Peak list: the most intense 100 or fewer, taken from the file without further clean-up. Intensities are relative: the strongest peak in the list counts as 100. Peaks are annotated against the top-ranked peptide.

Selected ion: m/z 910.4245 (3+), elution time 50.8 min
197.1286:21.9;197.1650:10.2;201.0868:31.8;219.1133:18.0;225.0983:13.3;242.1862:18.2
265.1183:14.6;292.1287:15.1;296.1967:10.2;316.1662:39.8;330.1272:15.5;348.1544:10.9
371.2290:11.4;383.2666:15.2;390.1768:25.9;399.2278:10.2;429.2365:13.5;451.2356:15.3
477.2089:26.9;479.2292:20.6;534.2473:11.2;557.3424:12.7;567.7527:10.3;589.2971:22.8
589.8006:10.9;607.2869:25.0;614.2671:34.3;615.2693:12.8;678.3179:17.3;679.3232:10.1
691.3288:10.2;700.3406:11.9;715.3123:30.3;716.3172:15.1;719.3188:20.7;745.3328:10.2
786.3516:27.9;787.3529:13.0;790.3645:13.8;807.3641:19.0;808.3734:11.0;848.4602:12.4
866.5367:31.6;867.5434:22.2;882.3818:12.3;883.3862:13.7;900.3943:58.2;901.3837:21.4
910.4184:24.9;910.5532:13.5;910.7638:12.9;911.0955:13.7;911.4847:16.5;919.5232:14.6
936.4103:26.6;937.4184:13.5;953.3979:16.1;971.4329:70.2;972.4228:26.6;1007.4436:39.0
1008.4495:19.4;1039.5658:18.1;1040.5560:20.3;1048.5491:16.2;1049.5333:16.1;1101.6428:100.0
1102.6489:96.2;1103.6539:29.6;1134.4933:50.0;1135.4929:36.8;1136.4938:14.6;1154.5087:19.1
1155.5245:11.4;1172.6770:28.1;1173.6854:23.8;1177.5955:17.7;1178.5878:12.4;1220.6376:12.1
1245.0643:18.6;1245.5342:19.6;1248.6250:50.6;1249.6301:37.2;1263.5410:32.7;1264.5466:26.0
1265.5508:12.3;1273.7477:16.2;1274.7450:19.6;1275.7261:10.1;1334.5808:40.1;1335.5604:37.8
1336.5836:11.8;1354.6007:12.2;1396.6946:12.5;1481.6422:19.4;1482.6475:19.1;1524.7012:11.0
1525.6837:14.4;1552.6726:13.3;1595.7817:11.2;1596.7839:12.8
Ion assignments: y3 +HAY 390.1768 | y4 +S 477.2089 | y5 +H 614.2671 | y6 +T 715.3123 | y7 +A 786.3516 | y8 +N 900.3943 | y9 +A 971.4329 | y10 +Y 1134.4933 | y10 2+ 567.7527 | y11 +E 1263.5410 | y12 +A 1334.5808 | y13 +F 1481.6422 | y14 +A 1552.6726 | b2 +KL 242.1862 | b5 +PAF 557.3424 | b7 +YQ 848.4602 | b9 +AE 1048.5491 | b10 +E 1177.5955 | b10 2+ 589.2971 | b11 +A 1248.6250 | b14 +FAE 1595.7817 | y8-H2O 882.3818 | y11-H2O 1245.5342 | b4-NH3 2+ 197.1286 | a11 1220.6376 | int PAF 316.1662 | int AEE 330.1272 | int EAF 348.1544 | int PAFY 479.2292 | int PAFYQ 607.2869 | b10 2+ isotope 589.8006 | y5 isotope 615.2693 | y6 isotope 716.3172 | y7 isotope 787.3529 | y8-H2O isotope 883.3862 | y10 isotope 1135.4929 | y10 2nd isotope 1136.4938 | b11 isotope 1249.6301 | y11 isotope 1264.5466 | y11 2nd isotope 1265.5508 | y13 isotope 1482.6475 | b14 isotope 1596.7839
Candidate sequences:
1. KLPAFYQAEEAFAEYANATHSHAY (99%)
Elemental formula: C126H173N31O38 | Monoisotopic mass: 2728.2558 Da | Mass error: -1.5 ppm | Share of listed intensity explained: 46% | Cleavages seen: 16 of 23 | Termini: one end was not made by the enzyme

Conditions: The sample material stems from Salmonella enterica subsp. enterica serovar Cerro. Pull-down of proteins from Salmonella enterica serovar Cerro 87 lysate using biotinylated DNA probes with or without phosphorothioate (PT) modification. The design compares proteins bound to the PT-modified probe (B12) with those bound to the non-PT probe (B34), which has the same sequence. The sample: strain: Cerro 87; material: cell lysate pull-down; medium: LB; treatment: PT-modified DNA probe B12 pull-down. Digestion: trypsin. Which instrument? Q Exactive.